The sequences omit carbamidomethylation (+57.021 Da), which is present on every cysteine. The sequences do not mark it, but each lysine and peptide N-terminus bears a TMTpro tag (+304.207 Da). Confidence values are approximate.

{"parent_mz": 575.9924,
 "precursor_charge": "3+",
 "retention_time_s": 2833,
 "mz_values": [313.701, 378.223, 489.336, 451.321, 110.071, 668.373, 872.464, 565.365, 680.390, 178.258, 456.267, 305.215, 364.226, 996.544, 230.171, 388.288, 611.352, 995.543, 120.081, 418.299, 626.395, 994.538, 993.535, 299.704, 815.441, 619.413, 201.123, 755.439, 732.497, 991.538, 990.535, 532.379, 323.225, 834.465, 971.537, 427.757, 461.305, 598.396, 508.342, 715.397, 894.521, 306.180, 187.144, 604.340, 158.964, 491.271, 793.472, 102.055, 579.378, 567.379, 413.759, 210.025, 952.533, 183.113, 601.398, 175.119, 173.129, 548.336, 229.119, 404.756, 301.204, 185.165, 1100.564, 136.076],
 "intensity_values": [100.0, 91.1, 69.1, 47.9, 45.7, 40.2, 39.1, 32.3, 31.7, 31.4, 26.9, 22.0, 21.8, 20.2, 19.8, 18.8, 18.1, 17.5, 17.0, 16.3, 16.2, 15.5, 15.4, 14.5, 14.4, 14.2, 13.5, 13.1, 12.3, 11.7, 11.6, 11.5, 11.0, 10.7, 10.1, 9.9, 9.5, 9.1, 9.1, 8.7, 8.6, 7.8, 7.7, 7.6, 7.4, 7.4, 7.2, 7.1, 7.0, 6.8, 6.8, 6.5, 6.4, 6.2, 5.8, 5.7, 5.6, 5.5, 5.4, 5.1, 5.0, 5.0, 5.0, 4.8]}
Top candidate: LAHEVGFGCK (0.99)
Monoisotopic mass: 1724.9529 Da; Precursor mass error: +1.4 ppm; Matched intensity: 57%; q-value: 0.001; Species: Mus musculus; Cleavage: one end was not made by the enzyme
Peak assignments:
313.701 → b3++
378.223 → b4++
489.336 → b2
451.321 → y1
110.071 → Imm-H
668.373 → y3
872.464 → y5
456.267 → b6++
305.215 → whole tag
611.352 → y2
120.081 → Imm-F
418.299 → b1
626.395 → b3
815.441 → y4
201.123 → int(EV-CO)
755.439 → b4
971.537 → y6
427.757 → b5++
598.396 → a3
306.180 → y2++
102.055 → Imm-E
229.119 → int(EV)

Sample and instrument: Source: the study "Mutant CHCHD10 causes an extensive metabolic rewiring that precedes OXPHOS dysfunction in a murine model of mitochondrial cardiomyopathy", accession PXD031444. Sample organism: Mus musculus. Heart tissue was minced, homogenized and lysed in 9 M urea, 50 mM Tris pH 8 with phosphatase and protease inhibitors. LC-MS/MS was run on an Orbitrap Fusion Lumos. Digest: trypsin. Instrument: Orbitrap Fusion Lumos; fragmentation: HCD.